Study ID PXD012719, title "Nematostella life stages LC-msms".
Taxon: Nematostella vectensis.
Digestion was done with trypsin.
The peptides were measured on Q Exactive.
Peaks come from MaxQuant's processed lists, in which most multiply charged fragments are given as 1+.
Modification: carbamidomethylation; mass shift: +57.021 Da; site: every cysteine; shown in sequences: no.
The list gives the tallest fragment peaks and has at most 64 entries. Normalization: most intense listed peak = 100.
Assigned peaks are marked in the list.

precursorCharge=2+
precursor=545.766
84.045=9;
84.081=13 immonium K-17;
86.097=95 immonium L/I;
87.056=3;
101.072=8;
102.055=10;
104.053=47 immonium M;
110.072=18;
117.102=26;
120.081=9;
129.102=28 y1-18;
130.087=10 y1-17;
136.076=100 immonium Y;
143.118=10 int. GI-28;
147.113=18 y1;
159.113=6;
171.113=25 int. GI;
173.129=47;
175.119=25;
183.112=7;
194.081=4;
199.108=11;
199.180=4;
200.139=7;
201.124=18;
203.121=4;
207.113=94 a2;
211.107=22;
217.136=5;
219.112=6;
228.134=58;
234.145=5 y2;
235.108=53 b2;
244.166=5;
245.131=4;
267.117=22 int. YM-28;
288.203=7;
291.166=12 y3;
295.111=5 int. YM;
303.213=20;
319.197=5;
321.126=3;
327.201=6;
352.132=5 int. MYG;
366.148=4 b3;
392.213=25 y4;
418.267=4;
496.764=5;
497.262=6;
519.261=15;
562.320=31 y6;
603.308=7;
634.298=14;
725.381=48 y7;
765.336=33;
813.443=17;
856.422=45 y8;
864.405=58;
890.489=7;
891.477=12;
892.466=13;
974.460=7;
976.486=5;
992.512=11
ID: AYMYGITGSK [99%]
Modified residues: none; Formula: C49H75N11O15S; Explained intensity: 55%; Backbone bonds with an ion: 7 of 9; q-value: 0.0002; Source protein: E1 ubiquitin-activating enzyme (NEMVEDRAFT_v1g129964, A7SSG6); Precursor neutral mass: 1089.517 Da